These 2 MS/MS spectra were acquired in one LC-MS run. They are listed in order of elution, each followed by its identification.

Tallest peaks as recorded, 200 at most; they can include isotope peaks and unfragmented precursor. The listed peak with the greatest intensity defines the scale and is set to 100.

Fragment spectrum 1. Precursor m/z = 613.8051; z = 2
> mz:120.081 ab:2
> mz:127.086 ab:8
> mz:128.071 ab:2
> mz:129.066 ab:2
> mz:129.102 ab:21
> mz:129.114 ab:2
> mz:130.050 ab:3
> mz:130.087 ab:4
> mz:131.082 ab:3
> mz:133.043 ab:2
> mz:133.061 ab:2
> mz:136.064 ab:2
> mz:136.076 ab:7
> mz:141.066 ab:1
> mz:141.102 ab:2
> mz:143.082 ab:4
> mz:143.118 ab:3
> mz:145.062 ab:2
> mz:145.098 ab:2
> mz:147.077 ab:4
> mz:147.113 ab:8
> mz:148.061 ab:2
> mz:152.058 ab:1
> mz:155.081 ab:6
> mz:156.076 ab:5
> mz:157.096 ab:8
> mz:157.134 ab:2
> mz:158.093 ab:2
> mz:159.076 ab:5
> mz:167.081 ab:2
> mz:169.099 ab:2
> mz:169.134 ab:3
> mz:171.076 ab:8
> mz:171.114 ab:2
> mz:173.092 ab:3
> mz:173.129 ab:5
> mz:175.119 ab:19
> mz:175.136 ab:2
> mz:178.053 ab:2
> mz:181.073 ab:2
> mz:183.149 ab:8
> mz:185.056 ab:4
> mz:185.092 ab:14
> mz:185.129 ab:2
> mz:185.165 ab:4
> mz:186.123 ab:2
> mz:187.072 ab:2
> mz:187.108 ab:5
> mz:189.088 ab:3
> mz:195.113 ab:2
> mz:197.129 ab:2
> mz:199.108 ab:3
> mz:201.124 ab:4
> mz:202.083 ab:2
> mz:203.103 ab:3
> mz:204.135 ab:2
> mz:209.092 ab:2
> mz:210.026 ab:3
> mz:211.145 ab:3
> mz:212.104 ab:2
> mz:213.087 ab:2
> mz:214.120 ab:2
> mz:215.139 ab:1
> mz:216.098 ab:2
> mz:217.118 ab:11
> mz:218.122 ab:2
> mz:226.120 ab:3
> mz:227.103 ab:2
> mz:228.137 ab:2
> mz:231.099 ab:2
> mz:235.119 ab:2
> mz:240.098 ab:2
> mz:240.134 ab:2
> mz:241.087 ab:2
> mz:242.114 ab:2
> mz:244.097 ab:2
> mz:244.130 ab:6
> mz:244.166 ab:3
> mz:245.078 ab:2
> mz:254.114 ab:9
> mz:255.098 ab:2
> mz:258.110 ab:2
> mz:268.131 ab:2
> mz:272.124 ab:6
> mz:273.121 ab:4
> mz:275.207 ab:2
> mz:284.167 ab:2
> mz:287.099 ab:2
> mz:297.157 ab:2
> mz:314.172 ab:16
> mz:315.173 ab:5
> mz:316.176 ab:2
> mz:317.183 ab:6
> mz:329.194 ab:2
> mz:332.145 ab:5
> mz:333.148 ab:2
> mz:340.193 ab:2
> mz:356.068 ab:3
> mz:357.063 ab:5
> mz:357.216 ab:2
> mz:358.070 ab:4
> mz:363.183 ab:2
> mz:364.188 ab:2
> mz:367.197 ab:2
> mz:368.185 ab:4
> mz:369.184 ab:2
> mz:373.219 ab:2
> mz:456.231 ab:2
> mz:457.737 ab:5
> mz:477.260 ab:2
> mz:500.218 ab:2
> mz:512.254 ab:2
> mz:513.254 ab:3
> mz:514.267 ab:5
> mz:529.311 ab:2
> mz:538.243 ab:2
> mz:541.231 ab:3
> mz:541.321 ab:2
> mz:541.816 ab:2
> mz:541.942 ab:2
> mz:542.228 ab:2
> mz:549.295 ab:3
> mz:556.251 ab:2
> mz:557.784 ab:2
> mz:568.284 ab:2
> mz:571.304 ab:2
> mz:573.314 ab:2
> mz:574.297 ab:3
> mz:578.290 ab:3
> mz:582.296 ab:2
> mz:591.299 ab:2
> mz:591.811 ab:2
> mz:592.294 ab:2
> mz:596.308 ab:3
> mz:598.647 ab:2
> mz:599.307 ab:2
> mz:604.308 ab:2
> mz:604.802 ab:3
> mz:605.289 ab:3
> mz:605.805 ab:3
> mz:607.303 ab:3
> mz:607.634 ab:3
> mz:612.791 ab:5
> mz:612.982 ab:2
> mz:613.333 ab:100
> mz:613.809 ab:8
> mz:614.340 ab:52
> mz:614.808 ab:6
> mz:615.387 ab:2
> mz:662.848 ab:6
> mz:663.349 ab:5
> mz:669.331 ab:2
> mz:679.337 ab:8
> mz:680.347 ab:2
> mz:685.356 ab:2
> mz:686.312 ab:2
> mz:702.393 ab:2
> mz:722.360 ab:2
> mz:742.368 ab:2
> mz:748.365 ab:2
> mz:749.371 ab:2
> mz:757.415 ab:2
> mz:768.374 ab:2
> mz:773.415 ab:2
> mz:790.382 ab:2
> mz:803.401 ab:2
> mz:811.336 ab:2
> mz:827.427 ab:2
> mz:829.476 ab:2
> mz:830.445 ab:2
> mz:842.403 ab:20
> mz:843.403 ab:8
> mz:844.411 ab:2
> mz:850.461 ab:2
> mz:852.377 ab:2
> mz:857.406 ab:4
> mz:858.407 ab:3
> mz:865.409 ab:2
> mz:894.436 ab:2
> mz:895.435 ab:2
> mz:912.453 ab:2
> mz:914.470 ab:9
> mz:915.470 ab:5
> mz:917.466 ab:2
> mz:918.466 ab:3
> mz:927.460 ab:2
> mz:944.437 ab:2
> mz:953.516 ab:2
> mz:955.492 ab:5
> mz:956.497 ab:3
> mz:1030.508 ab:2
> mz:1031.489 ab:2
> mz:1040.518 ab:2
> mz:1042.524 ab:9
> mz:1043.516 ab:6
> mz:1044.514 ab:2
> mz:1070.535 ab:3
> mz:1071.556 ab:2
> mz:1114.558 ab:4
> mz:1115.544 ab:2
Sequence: SPSIYTTNTSR
Assignment confidence: 95%
Competing matches: -
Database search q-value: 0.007
Observed mass: 1225.596 Da
Order not shown by the fragments: S1-P2, T7-S10
Labelled peaks:
129.114  immonium R
136.076  immonium Y
157.096  a2+
158.093  y1-NH3+
167.081  b2-H2O+
175.119  y1+
185.092  b2+
244.130  a3+
254.114  b3-H2O+
272.124  b3+
364.188  int SIY
367.197  b4-H2O+
513.254  y9-NH3++
578.290  y5+
604.802  precursor-H2O++
605.289  precursor-NH3++
613.809  precursor++
679.337  y6+
842.403  y7+
843.403  y7+ iso1
844.411  y7+ iso2
955.492  y8+
956.497  y8+ iso1
1042.524  y9+
Probable second peptide in the scan: TGGGLM[Oxidation]SGLQSGPAQSDKK, charge 3, m/z 612.30; its peaks: y1+ 147.113, b2+ 159.076, b3+ 216.098, b4+ 273.121, y2+ 275.207, y7+ 773.415, b9+ 790.382, y9+ 917.466

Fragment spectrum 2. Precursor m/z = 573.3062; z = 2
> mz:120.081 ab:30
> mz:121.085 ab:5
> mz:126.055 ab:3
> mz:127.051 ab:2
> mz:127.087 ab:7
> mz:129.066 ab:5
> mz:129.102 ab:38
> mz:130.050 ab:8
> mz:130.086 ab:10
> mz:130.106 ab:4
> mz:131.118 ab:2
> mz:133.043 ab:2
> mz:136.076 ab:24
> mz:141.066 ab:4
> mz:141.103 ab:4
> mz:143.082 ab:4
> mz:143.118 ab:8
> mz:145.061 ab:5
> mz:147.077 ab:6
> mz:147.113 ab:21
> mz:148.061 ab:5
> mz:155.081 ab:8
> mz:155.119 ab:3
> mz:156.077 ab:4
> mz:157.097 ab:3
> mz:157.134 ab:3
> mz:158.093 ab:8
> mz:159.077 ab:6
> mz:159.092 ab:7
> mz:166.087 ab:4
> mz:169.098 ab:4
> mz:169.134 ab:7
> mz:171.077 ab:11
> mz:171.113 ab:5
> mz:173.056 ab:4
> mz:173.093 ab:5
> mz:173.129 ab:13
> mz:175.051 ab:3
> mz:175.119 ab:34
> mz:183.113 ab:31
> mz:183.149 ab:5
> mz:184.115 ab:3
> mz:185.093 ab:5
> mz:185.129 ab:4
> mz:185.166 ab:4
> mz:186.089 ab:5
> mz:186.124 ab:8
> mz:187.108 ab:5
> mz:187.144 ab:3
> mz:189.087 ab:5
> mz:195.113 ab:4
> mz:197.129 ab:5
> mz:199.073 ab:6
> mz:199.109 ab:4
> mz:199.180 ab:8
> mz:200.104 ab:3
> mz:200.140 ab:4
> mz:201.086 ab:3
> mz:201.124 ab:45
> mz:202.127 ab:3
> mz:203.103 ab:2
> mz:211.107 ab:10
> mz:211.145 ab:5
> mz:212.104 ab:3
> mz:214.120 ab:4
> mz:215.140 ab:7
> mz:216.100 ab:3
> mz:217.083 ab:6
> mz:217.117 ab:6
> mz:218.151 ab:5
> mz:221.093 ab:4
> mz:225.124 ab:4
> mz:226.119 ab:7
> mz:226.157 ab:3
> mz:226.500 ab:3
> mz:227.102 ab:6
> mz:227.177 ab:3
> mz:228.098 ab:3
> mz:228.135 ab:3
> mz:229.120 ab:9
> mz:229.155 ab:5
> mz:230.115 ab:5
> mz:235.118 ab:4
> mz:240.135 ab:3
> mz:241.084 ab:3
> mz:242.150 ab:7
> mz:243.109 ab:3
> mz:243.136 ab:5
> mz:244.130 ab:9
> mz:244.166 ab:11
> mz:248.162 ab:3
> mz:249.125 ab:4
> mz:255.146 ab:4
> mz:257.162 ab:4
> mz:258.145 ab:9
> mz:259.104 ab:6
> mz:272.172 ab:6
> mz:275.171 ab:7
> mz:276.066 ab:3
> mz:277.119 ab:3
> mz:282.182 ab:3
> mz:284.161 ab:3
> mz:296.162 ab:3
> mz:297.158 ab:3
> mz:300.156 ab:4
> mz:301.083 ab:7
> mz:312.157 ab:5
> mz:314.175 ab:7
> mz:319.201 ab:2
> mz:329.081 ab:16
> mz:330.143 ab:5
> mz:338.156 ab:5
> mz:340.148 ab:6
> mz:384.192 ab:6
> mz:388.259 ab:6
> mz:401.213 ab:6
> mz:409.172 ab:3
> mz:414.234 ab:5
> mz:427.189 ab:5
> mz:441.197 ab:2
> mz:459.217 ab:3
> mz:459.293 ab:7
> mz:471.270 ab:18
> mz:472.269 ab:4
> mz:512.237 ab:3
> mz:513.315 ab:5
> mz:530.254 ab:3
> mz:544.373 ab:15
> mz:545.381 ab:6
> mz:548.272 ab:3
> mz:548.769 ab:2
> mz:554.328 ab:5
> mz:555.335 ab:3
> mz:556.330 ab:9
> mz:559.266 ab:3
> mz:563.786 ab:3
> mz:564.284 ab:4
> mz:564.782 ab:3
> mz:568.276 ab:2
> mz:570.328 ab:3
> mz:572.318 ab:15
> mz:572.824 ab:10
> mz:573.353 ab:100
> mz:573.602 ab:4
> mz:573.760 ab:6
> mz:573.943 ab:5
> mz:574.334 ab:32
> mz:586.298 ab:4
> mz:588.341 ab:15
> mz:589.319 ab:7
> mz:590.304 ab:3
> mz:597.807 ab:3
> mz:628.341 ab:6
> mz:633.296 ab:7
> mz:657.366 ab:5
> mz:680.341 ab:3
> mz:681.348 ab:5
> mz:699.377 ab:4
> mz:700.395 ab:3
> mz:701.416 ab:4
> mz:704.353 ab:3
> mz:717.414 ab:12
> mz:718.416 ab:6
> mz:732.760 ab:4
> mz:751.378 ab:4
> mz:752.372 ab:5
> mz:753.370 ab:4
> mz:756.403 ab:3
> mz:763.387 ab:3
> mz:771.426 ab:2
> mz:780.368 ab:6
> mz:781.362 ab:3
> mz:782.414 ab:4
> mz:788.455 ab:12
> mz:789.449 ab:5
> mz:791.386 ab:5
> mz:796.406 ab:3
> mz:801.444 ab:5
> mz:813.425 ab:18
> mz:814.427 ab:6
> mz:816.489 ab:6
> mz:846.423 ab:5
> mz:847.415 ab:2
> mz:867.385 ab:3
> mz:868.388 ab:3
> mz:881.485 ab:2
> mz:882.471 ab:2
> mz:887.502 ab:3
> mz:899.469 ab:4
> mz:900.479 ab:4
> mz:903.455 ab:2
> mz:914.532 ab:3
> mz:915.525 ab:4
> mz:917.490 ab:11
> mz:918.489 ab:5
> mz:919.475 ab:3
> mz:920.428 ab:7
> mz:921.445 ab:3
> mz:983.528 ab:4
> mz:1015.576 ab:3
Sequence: EVESIEALQK
Assignment confidence: 99%
Competing matches: -
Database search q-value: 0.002
Observed mass: 1144.598 Da
Order not shown by the fragments: E1-V2
Labelled peaks:
129.102  y1-H2O+
130.086  y1-NH3+
130.106  y1-H2O+ iso1
147.113  y1+
201.124  a2+
202.127  a2+ iso1
211.107  b2-H2O+
229.120  b2+
257.162  y2-H2O+
258.145  y2-NH3+
275.171  y2+
340.148  b3-H2O+
388.259  y3+
427.189  b4-H2O+
459.293  y4+
570.328  y5-H2O+
588.341  y5+
701.416  y6+
771.426  y7-NH3+
788.455  y7+
899.469  y8-H2O+
900.479  y8-H2O+ iso1
917.490  y8+
918.489  y8+ iso1

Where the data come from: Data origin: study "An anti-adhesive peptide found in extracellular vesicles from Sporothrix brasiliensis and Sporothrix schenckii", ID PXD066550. Material from Sporothrix sp. was analysed. The digesting enzyme was trypsin. Run on Orbitrap Exploris 480, fragmented with HCD.